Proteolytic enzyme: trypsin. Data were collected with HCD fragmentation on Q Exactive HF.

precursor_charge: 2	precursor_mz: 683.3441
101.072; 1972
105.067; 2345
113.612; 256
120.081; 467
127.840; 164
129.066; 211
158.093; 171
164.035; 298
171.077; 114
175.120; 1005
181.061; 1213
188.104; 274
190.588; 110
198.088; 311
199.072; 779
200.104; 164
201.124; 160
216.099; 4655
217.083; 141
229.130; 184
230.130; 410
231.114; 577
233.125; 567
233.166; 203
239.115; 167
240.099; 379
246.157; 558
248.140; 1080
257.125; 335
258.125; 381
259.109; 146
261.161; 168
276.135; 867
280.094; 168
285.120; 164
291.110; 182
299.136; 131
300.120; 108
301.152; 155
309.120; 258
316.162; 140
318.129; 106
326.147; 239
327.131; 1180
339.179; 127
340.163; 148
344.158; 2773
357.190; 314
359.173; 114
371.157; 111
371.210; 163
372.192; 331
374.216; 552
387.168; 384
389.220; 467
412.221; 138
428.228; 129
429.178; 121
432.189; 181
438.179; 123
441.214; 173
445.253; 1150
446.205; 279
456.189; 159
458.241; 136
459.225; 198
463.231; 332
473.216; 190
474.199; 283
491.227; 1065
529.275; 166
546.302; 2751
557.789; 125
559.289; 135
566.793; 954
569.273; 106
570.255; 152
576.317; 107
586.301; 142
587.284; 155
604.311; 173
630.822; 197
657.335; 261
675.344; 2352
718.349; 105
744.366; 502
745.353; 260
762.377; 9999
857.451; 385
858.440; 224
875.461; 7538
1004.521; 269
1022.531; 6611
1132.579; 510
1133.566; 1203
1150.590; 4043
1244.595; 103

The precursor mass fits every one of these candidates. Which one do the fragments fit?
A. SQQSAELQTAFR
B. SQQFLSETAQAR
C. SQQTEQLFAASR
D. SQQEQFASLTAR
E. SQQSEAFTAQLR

SQQFLSETAQAR, option B.

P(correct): 0.99
Ions assigned:
101.072,immonium Q
120.081,immonium F
158.093,y1-NH3
175.120,y1
188.104,a2
198.088,b2-H2O
199.072,b2-NH3
200.104,internal-AQ
201.124,internal-LS
216.099,b2
217.083,internal-SE
229.130,y2-NH3
233.166,internal-FL-CO
246.157,y2
248.140,internal-QF-CO
257.125,internal-QQ
261.161,internal-FL
276.135,internal-QF
300.120,internal-SET-H2O
301.152,internal-TAQ
316.162,a3
318.129,internal-SET
326.147,b3-H2O
327.131,b3-NH3
344.158,b3
357.190,y3-NH3
372.192,internal-TAQA
374.216,y3
389.220,internal-QFL
428.228,y4-NH3
445.253,y4
463.231,a4
473.216,b4-H2O
474.199,b4-NH3
491.227,b4
529.275,y5-NH3
546.302,y5
566.793,y10-H2O^2
576.317,a5
586.301,b5-H2O
587.284,b5-NH3
604.311,b5
630.822,y11-H2O^2
657.335,y6-H2O
675.344,y6
744.366,y7-H2O
745.353,y7-NH3
762.377,y7
857.451,y8-H2O
858.440,y8-NH3
875.461,y8
1004.521,y9-H2O
1022.531,y9
1132.579,y10-H2O
1133.566,y10-NH3
1150.590,y10